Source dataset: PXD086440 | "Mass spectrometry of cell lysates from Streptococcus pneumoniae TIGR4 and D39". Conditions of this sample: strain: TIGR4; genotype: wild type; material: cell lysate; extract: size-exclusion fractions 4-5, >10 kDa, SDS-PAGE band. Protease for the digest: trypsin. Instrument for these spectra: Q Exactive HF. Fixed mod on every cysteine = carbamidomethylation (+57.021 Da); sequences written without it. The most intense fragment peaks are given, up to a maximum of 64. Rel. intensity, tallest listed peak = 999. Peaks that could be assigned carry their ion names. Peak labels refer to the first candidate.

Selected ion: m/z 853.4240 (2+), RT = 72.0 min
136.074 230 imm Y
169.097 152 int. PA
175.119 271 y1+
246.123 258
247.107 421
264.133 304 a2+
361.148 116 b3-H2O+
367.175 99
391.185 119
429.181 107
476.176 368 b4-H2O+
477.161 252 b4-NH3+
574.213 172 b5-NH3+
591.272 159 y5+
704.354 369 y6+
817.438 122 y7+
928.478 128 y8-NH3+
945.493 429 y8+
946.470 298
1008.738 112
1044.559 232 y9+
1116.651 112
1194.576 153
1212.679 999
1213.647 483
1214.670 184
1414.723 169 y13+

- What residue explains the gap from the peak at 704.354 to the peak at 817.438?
  Difference 113.084, in line with leucine or isoleucine (L/I) (residue mass 113.084).

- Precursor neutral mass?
  Result 1704.833 Da; calc: (m/z − 1.00728) × 2.

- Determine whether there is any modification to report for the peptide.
  No modification to report.

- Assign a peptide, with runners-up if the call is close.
  QYSDPAVQILAETDR
Confidence: 99%
Close rivals: none

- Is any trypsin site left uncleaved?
  It has none.

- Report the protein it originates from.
  Galactose-1-phosphate uridylyltransferase 2 (galT2, Q97NZ7, Streptococcus pneumoniae), residues 327 to 341.